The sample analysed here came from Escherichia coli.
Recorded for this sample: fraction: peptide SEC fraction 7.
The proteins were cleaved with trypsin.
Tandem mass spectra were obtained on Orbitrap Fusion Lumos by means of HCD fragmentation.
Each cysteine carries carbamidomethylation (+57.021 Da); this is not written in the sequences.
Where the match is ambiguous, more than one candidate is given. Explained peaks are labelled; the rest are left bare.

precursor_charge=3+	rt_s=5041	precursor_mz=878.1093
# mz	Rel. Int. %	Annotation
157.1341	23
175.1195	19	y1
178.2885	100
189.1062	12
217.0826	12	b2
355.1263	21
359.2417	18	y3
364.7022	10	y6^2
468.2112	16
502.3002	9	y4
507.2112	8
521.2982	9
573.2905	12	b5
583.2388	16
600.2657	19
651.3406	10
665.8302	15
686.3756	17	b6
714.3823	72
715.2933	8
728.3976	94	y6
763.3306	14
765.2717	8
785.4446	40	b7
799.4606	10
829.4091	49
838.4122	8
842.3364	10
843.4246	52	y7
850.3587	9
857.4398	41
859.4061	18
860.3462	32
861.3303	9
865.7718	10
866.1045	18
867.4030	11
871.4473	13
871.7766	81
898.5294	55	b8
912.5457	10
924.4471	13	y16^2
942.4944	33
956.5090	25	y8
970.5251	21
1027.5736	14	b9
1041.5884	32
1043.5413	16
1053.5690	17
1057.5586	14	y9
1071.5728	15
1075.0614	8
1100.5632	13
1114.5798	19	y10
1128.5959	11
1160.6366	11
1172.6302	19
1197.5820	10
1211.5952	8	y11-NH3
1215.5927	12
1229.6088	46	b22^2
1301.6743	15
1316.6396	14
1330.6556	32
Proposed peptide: TDLDKLVIEM[Oxidation]ETNGTIDPEE[Methyl]AIR
Certainty: 80%
Measured neutral mass: 2631.306 Da